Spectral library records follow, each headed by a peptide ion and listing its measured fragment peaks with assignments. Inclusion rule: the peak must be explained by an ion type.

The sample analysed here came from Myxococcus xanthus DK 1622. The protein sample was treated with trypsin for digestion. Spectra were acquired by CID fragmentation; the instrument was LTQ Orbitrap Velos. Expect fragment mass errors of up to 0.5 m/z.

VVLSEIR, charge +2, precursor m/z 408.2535
171.06 20 a2
199.09 33 b2
312.18 7 b3
417.33 3 y3
617.40 100 y5
618.34 19 y5 isotope
How sure: high, 90%

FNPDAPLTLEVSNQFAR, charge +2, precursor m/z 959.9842
528.20 13 b5-NH3
529.33 4 b5-NH3 isotope
545.27 8 b5
635.41 9 y5
722.41 16 y6
755.35 4 b7
821.52 15 y7
822.56 5 y7 isotope
829.72 100 y15 2+
941.65 9 a9
950.59 13 y8
1063.55 12 y9
1064.59 7 y9 isotope
1164.62 10 y10
1197.62 7 b11
1374.82 60 y12
1375.78 41 y12 isotope
1445.94 6 y13
1446.95 5 y13 isotope
1657.87 5 y15
How sure: very high, 99%

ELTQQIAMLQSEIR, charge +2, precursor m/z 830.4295
472.24 40 b4
504.26 46 y4
632.30 48 y5
695.38 40 b6-H2O
713.37 40 b6
745.52 84 y6
766.35 29 b7-H2O or y13 2+
876.52 47 y7
915.50 27 b8
947.53 100 y8
1028.57 30 b9
1060.60 43 y9
1188.63 28 y10
How sure: high, 90%